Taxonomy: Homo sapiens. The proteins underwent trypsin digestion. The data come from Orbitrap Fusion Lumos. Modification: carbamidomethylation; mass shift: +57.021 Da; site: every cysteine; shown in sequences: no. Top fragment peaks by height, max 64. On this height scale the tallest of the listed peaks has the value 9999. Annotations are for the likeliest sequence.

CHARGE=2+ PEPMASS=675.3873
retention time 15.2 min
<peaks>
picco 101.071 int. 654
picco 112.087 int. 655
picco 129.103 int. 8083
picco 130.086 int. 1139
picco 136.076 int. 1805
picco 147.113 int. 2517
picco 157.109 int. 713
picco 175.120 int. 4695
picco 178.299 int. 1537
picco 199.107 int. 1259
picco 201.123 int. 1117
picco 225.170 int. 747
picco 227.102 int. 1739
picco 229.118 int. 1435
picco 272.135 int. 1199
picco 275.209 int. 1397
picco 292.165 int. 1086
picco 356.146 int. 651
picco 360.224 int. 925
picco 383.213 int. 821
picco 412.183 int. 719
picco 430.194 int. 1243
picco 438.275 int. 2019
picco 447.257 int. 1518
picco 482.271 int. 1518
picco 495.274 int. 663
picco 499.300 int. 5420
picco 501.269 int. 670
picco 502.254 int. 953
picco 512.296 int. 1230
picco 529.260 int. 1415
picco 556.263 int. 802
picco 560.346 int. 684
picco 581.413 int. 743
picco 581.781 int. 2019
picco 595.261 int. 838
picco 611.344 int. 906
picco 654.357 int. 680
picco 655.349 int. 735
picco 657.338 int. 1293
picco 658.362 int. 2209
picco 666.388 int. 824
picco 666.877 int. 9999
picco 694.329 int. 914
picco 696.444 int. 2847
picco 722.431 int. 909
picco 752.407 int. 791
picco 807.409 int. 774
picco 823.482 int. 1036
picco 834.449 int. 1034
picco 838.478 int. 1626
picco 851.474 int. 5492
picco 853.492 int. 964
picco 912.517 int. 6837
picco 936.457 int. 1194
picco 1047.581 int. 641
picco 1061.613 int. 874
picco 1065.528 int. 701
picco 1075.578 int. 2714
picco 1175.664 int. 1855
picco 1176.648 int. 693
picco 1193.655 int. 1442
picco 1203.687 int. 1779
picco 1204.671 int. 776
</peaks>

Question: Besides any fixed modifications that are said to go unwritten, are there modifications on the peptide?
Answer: No, none to report.

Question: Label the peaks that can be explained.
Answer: 175.12: y1 +R, 499.30: y4 +PLN, 838.48: y7 +PIE, 1193.66: y10 +INQ, 512.30: b4, 722.43: b6 +PI, 851.47: b7 +E, 1061.61: b9 +PL, 1175.66: b10 +N, 157.11: y1-H2O, 272.14: y2-NH3, 482.27: y4-NH3, 1176.65: y10-NH3, 495.27: b4-NH3, 834.45: b7-NH3, 823.48: a7, 666.39: precursor-H2O^2, 666.88: precursor-NH3^2, 101.07: imm Q, 112.09: imm R-NH3

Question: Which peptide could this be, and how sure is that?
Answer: RINQPIEPLNR
Chance of being right: 0.99
Alternative assignments: none in contention